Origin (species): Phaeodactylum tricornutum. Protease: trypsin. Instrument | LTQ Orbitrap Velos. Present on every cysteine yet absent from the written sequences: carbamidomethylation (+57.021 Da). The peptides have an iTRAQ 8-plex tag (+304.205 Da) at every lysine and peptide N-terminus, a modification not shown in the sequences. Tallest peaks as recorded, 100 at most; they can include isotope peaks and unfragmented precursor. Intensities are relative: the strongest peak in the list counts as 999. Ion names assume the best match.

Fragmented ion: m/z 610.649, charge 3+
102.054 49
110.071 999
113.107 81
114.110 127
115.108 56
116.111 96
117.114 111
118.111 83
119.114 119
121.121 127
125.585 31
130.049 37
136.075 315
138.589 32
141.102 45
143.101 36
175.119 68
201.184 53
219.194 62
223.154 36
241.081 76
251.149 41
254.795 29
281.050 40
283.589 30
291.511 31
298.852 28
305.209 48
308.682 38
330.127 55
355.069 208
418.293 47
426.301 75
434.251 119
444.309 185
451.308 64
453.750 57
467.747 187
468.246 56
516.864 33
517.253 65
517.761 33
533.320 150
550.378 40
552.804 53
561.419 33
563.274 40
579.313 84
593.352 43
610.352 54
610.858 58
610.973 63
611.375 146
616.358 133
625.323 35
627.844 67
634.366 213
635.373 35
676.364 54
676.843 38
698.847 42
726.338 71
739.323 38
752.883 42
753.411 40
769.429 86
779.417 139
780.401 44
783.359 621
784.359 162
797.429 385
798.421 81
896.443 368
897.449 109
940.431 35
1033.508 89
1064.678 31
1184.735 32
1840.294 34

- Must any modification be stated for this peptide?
  The answer is no.

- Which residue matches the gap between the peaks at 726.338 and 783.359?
  The residue mass of glycine (G) is 57.021, which matches the gap of 57.021.

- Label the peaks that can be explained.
  175.119 = y1; 563.274 = y5; 726.338 = y6; 783.359 = y7; 896.443 = y8; 1033.508 = y9; 517.253 = y9++; 434.251 = b1; 533.320 = b2; 634.366 = b3; 797.429 = b4; 467.747 = b5++; 552.804 = b7++; 698.847 = b9++; 616.358 = b3-H2O; 779.417 = b4-H2O; 625.323 = b8-H2O++; 769.429 = a4; 223.154 = int. HL-CO; 251.149 = int. HL; 102.054 = immonium E; 110.071 = immonium H; 136.075 = immonium Y; 305.209 = intact tag; 113.107 = tag reporter; 114.110 = tag reporter; 115.108 = tag reporter; 116.111 = tag reporter; 117.114 = tag reporter; 118.111 = tag reporter; 119.114 = tag reporter; 121.121 = tag reporter; 468.246 = b5++ 13C; 635.373 = b3 13C; 784.359 = y7 13C; 897.449 = y8 13C

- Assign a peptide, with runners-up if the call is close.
  EVTYHLGYEATSR
Estimated probability: 99%
Close rivals: -

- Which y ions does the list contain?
  y1, y5, y6, y7, y8 and y9.

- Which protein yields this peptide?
  Phosphoribosyltransferase domain-containing protein (PTTT1_LOCUS54372, A0A8J9TFT3), residues 50 to 62.

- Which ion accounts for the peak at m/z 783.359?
  The annotation at m/z 783.359 is y7, which stands for the last 7 residues (GYEATSR), charge 1+.

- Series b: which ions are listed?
  b1, b2, b3, b4, b5, b7 and b9.